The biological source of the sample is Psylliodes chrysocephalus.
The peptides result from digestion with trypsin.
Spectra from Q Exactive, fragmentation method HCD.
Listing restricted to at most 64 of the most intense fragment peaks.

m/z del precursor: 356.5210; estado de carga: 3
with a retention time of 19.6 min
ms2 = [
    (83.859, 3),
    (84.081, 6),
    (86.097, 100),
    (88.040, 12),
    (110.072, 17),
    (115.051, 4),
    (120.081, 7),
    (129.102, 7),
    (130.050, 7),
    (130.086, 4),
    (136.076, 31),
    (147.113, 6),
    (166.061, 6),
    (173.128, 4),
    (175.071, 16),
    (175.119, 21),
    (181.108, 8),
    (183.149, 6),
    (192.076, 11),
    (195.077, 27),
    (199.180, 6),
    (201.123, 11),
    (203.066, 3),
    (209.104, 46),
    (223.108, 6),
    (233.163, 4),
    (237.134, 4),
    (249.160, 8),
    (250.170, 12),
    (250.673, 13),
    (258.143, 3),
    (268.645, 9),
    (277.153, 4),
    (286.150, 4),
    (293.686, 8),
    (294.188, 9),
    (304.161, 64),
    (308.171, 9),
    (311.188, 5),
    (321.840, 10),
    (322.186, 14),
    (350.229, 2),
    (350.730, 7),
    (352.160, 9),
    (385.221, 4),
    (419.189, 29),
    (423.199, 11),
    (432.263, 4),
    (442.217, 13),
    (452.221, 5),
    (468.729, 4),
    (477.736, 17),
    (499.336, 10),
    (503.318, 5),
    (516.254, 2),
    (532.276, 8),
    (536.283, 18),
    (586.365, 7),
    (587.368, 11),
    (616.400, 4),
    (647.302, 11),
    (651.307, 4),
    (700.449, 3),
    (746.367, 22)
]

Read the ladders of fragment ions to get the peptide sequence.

Neutral mass 1066.541 Da (precursor m/z 356.5210, 3+).

y ions read from the C-terminal end; the starting point is water plus a proton (19.018):
y1 175.119: +156.101 = R
y2 304.161: +129.042 = E
y3 419.189: +115.028 = D
y4 532.276: +113.087 = L/I
y5 647.302: +115.026 = D
y6 746.367: +99.065 = V
Beyond the last y ion, up to the whole peptide (MH+): 321.18 = residues not identified by this step

Here is the b series, read from the N-terminus and starting from a proton (1.007):
b? 322.186: +321.179 = residues not identified by this step
b? 536.283: +214.097 = tentatively D + V, order unknown

Combined: [321.179]VDLDER. These steps give only the mass of each gap. Any L could be I.

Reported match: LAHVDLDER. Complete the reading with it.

321.179: LAH, 321.180 by calculation
Its calculated mass is 1066.541 Da, and the precursor gives 1066.541.

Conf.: secure
Identified fragments: 86.097 = immonium L/I, 88.040 = immonium D, 110.072 = immonium H, 175.119 = y1, 181.108 = int AH-CO, 209.104 = int AH, 237.134 = int HV, 268.645 = b5 2+, 286.150 = y2-H2O, 304.161 = y2, 308.171 = int AHV, 322.186 = b3, 352.160 = int HVD, 419.189 = y3, 423.199 = int AHVD, 442.217 = y7 2+, 468.729 = y8-H2O 2+, 477.736 = y8 2+, 532.276 = y4, 536.283 = b5, 647.302 = y5, 746.367 = y6